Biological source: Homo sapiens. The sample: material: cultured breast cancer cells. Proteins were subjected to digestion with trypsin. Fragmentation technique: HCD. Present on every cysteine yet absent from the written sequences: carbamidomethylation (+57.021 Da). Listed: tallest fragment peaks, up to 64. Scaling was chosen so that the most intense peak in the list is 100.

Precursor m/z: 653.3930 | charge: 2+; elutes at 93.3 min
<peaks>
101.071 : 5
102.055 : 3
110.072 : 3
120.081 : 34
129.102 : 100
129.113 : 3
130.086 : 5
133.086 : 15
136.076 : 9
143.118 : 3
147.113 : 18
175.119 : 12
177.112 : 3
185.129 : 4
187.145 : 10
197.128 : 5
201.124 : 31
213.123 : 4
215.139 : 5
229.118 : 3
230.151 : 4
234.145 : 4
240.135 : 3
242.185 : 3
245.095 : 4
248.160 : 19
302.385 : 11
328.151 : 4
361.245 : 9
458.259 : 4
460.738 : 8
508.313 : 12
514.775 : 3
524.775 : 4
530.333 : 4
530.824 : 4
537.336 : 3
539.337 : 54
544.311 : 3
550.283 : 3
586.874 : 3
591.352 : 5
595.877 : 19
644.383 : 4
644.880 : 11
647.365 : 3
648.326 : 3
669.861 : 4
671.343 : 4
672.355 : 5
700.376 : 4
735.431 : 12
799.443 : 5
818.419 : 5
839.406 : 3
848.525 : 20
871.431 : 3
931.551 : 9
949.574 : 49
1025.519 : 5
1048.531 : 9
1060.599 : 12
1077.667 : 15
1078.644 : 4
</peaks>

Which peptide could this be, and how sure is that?
* DIKTLNIFLTK (99%)

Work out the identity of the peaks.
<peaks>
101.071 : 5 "unknown"
102.055 : 3 "unknown"
110.072 : 3 "unknown"
120.081 : 34 "immonium F"
129.102 : 100 "y(1)-H2O"
129.113 : 3 "unknown"
130.086 : 5 "y(1)-NH3"
133.086 : 15 "unknown"
136.076 : 9 "unknown"
143.118 : 3 "unknown"
147.113 : 18 "y(1)"
175.119 : 12 "unknown"
177.112 : 3 "unknown"
185.129 : 4 "unknown"
187.145 : 10 "int(TL-CO)"
197.128 : 5 "int(TL-H2O)"
201.124 : 31 "a(2)"
213.123 : 4 "unknown"
215.139 : 5 "int(TL)"
229.118 : 3 "b(2)"
230.151 : 4 "y(2)-H2O"
234.145 : 4 "unknown"
240.135 : 3 "unknown"
242.185 : 3 "int(IK)"
245.095 : 4 "unknown"
248.160 : 19 "y(2)"
302.385 : 11 "unknown"
328.151 : 4 "unknown"
361.245 : 9 "y(3)"
458.259 : 4 "b(4)"
460.738 : 8 "unknown"
508.313 : 12 "y(4)"
514.775 : 3 "unknown"
524.775 : 4 "unknown"
530.333 : 4 "y(9)-H2O²⁺"
530.824 : 4 "y(9)-NH3²⁺"
537.336 : 3 "unknown"
539.337 : 54 "y(9)²⁺"
544.311 : 3 "unknown"
550.283 : 3 "unknown"
586.874 : 3 "y(10)-H2O²⁺"
591.352 : 5 "unknown"
595.877 : 19 "y(10)²⁺"
644.383 : 4 "precursor-H2O²⁺"
644.880 : 11 "precursor-NH3²⁺"
647.365 : 3 "unknown"
648.326 : 3 "unknown"
669.861 : 4 "unknown"
671.343 : 4 "unknown"
672.355 : 5 "unknown"
700.376 : 4 "unknown"
735.431 : 12 "unknown"
799.443 : 5 "unknown"
818.419 : 5 "unknown"
839.406 : 3 "unknown"
848.525 : 20 "y(7)"
871.431 : 3 "unknown"
931.551 : 9 "y(8)-H2O"
949.574 : 49 "y(8)"
1025.519 : 5 "unknown"
1048.531 : 9 "unknown"
1060.599 : 12 "unknown"
1077.667 : 15 "y(9)"
1078.644 : 4 "unknown"
</peaks>

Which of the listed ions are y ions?
y1, y2, y3, y4, y7, y8, y9 and y10.

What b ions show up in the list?
b2 and b4.